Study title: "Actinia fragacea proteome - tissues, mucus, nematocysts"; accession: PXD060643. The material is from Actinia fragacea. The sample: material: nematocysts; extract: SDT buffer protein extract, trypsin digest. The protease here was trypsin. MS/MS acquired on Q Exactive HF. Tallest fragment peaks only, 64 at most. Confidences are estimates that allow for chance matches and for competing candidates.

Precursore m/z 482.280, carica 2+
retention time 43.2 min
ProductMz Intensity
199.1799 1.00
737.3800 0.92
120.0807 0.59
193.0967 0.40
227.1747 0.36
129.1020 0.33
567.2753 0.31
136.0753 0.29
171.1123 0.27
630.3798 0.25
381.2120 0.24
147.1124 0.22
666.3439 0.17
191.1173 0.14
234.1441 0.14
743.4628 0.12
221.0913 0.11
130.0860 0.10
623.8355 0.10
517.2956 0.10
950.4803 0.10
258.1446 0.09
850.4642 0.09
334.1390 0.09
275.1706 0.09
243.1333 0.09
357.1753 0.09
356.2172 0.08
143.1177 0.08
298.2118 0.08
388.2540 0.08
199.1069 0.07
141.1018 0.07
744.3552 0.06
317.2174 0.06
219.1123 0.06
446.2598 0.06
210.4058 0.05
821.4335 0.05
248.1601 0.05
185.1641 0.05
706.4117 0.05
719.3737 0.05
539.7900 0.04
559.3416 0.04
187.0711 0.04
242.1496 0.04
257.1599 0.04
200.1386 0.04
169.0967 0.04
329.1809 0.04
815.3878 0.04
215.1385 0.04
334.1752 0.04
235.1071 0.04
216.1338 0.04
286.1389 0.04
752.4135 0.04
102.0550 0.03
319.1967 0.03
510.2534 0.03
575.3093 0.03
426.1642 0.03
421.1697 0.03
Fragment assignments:
mz,ion
147.11,y1 +K
234.14,y2 +S
381.21,y3 +F
510.25,y4 +E
567.28,y5 +G
666.34,y6 +V
737.38,y7 +A
850.46,y8 +I
227.17,b2 +LI
298.21,b3 +A
129.10,y1-H2O
130.09,y1-NH3
216.13,y2-H2O
719.37,y7-H2O
199.18,a2
143.12,int AV-CO
171.11,int AV
187.07,int GE
235.11,int FS
286.14,int VGE
334.14,int GEF
357.18,int AVGE
421.17,int GEFS
102.06,Imm-E
120.08,Imm-F
Assignment: LIAVGEFSK, almost certain, 99%
Modified residues: none
Bond coverage: 8 of 8
Stretches of unproven order: none
Probable second peptide in the scan: TPPAKEDFLEGLK, 3+, precursor 482.26. Ions: b2 199.11, y3 317.22, y4 446.26, y5 559.34, y6 706.41, y7 821.43, y8 950.48